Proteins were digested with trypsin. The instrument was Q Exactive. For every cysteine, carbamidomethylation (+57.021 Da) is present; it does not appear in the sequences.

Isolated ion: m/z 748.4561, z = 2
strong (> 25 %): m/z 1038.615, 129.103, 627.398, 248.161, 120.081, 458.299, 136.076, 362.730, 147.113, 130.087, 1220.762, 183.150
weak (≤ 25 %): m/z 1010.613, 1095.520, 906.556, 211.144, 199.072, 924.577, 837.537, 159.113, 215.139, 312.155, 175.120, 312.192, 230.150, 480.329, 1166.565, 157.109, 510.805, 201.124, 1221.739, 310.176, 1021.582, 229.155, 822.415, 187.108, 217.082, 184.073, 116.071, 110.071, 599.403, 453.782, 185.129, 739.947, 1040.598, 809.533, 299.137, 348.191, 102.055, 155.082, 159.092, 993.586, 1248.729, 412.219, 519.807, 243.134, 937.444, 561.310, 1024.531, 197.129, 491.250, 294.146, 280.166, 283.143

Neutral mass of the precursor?
Using (m/z − 1.00728) × 2, the mass is 1494.898 Da.

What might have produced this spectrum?
1) RPILFPLSNPLTK (very strong)

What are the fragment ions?
120.081 immonium F | 129.103 y1-18 | 130.087 y1-17 | 147.113 y1 | 183.150 int PI-28 | 197.129 int LT-18 | 201.124 int LS | 211.144 int PI | 215.139 int LT | 230.150 y2-18 | 248.161 y2 | 299.137 int SNP | 312.192 int PLT | 362.730 b6(2+) | 412.219 int PLSN | 453.782 b8-18(2+) | 458.299 y4 | 480.329 b4 | 510.805 b9-18(2+) | 519.807 b9(2+) | 599.403 a5 | 627.398 b5 | 739.947 p-17(2+) | 837.537 b7 | 906.556 b8-18 | 924.577 b8 | 1010.613 a9 | 1021.582 b9-17 | 1038.615 b9

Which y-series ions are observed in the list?
y1, y2 and y4.